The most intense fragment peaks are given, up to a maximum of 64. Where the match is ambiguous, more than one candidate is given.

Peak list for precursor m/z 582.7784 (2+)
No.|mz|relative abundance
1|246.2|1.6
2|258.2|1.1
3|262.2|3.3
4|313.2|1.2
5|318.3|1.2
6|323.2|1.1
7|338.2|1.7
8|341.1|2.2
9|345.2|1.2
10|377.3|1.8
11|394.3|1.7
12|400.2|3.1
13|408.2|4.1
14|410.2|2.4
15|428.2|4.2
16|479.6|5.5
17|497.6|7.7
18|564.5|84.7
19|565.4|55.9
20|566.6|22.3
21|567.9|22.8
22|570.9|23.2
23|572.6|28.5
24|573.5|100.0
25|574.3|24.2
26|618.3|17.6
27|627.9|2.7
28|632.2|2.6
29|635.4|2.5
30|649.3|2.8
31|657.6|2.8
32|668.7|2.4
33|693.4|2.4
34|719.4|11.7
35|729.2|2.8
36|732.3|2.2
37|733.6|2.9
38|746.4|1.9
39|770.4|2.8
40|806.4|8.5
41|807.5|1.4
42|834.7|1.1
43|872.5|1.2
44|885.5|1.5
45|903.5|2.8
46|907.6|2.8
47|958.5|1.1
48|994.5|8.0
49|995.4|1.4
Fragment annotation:
262.2	y(2)
341.1	b(4)-H2O
377.3	y(3)
428.2	b(5)-H2O
573.5	precursor-H2O²⁺
618.3	y(6)
719.4	y(7)
770.4	b(9)-H2O
806.4	y(8)
807.5	y(8) iso1
903.5	b(10)
907.6	y(9)
994.5	y(10)
995.4	y(10) iso1
Peptide: VASTSTGPSDSR (confident)
PTMs: none | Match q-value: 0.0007 | Neutral mass: 1163.542 Da

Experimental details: Source species: Arabidopsis thaliana. Digest: trypsin. Run on LTQ Orbitrap Velos. Fragment tolerance: 0.5 m/z.